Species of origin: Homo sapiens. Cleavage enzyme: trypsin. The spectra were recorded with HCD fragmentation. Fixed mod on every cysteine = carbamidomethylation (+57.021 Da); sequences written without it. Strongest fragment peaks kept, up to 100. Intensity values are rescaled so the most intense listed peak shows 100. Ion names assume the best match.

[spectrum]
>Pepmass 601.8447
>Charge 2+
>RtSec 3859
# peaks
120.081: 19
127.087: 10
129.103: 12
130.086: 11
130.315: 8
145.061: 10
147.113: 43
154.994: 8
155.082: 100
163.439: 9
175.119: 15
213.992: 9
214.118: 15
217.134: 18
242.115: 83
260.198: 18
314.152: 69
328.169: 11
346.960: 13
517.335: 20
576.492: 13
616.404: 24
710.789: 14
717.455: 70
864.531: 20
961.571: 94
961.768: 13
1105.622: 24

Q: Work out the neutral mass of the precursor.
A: 1201.675 Da, obtained as 2 × (m/z − 1.00728).

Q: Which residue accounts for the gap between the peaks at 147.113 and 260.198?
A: The observed gap, 113.085, agrees with the residue mass of leucine or isoleucine (L/I), 113.084.

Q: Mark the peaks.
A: 120.081 (imm F), 127.087 (a2), 129.103 (y1-H2O), 130.086 (y1-NH3), 145.061 (internal-GS), 147.113 (y1), 155.082 (b2), 214.118 (a3), 242.115 (b3), 260.198 (y2), 517.335 (y5), 616.404 (y6), 717.455 (y7), 864.531 (y8), 961.571 (y9), 1105.622 (y11)

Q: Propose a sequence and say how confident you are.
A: PGSPFTVGSLIK (99%)

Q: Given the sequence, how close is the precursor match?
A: Calculated m/z 601.8426 implies an error of +3.5 ppm.